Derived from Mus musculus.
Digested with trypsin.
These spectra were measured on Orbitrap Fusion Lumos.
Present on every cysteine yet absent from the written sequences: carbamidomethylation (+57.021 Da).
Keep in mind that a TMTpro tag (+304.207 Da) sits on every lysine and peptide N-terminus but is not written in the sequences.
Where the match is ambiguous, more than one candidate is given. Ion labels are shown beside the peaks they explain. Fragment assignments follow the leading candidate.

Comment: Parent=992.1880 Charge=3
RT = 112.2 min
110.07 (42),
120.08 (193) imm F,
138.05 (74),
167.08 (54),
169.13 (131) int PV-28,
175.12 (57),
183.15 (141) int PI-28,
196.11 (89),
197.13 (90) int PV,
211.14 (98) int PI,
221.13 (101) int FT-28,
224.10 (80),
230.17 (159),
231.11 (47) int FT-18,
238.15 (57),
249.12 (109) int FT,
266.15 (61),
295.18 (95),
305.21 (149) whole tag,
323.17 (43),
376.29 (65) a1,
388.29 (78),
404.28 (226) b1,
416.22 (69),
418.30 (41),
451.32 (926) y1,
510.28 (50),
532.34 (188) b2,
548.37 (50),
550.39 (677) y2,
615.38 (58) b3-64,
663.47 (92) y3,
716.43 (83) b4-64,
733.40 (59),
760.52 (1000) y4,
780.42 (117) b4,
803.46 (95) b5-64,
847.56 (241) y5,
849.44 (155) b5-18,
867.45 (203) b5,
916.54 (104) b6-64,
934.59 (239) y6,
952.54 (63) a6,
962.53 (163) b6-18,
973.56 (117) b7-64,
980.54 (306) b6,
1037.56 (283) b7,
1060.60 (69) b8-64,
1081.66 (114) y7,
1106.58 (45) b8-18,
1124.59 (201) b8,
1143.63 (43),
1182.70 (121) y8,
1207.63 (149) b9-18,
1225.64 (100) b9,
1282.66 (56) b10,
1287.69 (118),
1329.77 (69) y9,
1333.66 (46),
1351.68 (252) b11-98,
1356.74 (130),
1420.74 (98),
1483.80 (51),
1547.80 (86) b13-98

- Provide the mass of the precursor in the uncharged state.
  By the relation M = (m/z − 1.00728) × 3, M is 2973.542 Da.

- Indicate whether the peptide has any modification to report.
  Yes. To be listed: oxidation on M3 and phosphorylation on S11.

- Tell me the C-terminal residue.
  K (lysine).

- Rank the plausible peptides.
  VQM(+15.99)TSLGSTGS(+79.97)PVFTFSSPIVK [99%]

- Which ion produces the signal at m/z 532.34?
  At m/z 532.34: b2, corresponding to the first 2 residues (VQ), charge 1+.